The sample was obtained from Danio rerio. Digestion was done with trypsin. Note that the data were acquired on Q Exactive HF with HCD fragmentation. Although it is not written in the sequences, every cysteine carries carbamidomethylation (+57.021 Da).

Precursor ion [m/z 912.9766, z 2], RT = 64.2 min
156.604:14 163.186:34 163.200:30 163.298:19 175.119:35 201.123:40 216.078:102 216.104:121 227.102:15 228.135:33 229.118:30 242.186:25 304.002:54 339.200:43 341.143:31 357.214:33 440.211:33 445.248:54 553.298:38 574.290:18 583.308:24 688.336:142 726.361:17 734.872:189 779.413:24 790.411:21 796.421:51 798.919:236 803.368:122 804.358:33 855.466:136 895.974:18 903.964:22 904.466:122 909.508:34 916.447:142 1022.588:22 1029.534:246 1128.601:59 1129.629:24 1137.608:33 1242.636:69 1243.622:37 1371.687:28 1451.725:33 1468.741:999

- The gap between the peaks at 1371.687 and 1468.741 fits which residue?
  Here the gap is 97.054, a match for proline (P) with its residue mass of 97.053.

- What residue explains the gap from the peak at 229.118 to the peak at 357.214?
  Spacing 128.096 -> lysine (K), residue mass 128.095.

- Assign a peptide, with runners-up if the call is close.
  DLKPENVLLDNEGNVR
Estimated confidence: 0.99
Runners-up: none found

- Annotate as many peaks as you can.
  y1 at 175.119, y4 at 445.248, y5 at 574.290, y6 at 688.336, y7 at 803.368, y8 at 916.447, y9 at 1029.534, y10 at 1128.601, y11 at 1242.636, y12 at 1371.687, y13 at 1468.741, y13^2+ at 734.872, y14^2+ at 798.919, y15^2+ at 855.466, b2 at 229.118, b3 at 357.214, b5 at 583.308, b7 at 796.421, b8 at 909.508, b9 at 1022.588, b10 at 1137.608, y13-17 at 1451.725, y13-17^2+ at 726.361, y14-17^2+ at 790.411, b3-18 at 339.200, a2 at 201.123, p-18^2+ at 903.964, p-17^2+ at 904.466, int. PE at 227.102, int. LK at 242.186, int. PEN at 341.143, int. PENV at 440.211, int. PENVL at 553.298

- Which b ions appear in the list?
  b2, b3, b5, b7, b8, b9 and b10.